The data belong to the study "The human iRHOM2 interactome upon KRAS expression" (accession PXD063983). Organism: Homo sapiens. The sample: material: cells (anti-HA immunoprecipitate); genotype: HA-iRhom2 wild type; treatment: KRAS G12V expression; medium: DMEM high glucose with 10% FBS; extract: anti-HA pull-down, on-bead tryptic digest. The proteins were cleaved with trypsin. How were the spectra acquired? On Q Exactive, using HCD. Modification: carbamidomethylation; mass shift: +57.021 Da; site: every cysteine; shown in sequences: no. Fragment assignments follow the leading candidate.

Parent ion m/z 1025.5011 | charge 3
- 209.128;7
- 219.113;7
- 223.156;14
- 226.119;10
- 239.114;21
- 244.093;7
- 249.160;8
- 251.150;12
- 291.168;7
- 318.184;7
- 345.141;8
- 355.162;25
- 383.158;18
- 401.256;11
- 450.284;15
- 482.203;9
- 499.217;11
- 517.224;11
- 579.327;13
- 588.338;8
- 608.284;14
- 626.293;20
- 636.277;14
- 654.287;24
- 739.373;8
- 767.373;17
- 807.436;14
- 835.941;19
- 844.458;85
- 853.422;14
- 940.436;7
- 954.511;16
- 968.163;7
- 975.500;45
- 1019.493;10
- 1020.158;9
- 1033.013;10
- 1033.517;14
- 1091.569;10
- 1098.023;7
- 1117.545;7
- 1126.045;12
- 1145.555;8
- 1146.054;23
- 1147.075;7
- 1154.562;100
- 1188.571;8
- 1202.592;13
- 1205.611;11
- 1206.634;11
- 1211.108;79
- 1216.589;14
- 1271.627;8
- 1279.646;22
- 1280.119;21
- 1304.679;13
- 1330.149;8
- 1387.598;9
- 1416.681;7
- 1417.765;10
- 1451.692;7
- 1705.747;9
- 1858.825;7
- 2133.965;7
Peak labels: [(450.284, "y3"), (579.327, "y4"), (807.436, "y6"), (954.511, "y7"), (1091.569, "y8"), (1205.611, "y9"), (1304.679, "y10"), (1417.765, "y11"), (844.458, "y13^2+"), (975.500, "y15^2+"), (1033.013, "y16^2+"), (1126.045, "y18^2+"), (1154.562, "y19^2+"), (1211.108, "y20^2+"), (1279.646, "y21^2+"), (1330.149, "y22^2+"), (1451.692, "y25^2+"), (517.224, "b6"), (654.287, "b7"), (767.373, "b8"), (1387.598, "b14"), (1188.571, "y9-17"), (835.941, "y13-17^2+"), (1117.545, "y18-17^2+"), (1145.555, "y19-18^2+"), (1146.054, "y19-17^2+"), (1202.592, "y20-17^2+"), (226.119, "b3-18"), (499.217, "b6-18"), (636.277, "b7-18"), (626.293, "a7"), (739.373, "a8"), (1019.493, "parent-18^3+"), (223.156, "internal-HL-28"), (239.114, "internal-TH"), (244.093, "internal-AGD"), (251.150, "internal-HL"), (345.141, "internal-TAGD"), (1033.517, "y16^2+ iso1")]
Best hit: ATAGDTHLGGEDFDNRLVNHFVEEFKR
Est. probability: 0.99
Modifications: none
Monoisotopic mass: 3073.4642 Da
Share of listed intensity explained: 75%
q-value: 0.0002
Taxon: Homo sapiens
Measured neutral mass: 3073.481 Da